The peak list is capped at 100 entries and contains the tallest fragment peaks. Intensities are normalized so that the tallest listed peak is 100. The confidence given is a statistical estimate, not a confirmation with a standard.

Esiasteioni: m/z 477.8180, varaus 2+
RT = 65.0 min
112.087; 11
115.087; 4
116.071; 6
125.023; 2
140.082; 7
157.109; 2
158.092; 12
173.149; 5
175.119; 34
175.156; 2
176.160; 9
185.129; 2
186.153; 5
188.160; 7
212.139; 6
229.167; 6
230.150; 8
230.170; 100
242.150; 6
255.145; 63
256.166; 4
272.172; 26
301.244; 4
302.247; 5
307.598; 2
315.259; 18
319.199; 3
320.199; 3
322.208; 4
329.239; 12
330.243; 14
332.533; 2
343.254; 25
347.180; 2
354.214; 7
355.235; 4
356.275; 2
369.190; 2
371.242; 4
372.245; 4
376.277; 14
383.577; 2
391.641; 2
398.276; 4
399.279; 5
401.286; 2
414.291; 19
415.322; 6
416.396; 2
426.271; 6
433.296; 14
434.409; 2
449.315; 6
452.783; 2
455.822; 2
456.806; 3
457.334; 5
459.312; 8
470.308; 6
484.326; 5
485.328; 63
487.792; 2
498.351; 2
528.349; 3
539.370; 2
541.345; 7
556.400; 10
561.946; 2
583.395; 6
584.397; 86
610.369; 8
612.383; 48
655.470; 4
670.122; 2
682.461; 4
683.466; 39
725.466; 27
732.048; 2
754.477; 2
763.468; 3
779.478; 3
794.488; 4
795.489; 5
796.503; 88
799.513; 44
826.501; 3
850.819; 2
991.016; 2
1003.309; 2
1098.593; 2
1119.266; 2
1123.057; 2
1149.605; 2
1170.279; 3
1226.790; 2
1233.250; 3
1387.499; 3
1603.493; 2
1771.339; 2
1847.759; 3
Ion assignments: y_1 +R 175.119, y_2 +P 272.172, y_3 +V 371.242, y_4 +V 470.308, y_5 +A 541.345, y_6 +A 612.383, b_1 +(+229.16)-L 343.254, b_2 +A 414.291, b_3 +A 485.328, b_4 +V 584.397, b_5 +V 683.466, y_1-H2O 157.109, y_1-NH3 158.092, y_2-NH3 255.145, y_3-NH3 354.214, a_1 315.259, a_3 457.334, a_4 556.400, a_5 655.470, internal AAV 242.150, R-NH3 immonium 112.087, intact tag 230.170
ID: (+229.16)-LAAVVPR - very strong
Mods: a TMT 6/10/11-plex tag on the N-terminus
Calculated monoisotopic mass: 953.6225 Da
Error: -1.1 ppm
Matched intensity: 56%
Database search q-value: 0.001
Order not fixed by the main ion series: none

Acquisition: The sample derives from Synechococcus elongatus PCC 7942 = FACHB-805. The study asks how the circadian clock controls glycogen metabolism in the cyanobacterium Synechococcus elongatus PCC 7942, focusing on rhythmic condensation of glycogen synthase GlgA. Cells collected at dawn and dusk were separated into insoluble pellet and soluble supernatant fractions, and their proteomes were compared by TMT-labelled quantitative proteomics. The peptides result from digestion with trypsin. Setup: Orbitrap Fusion Lumos, HCD.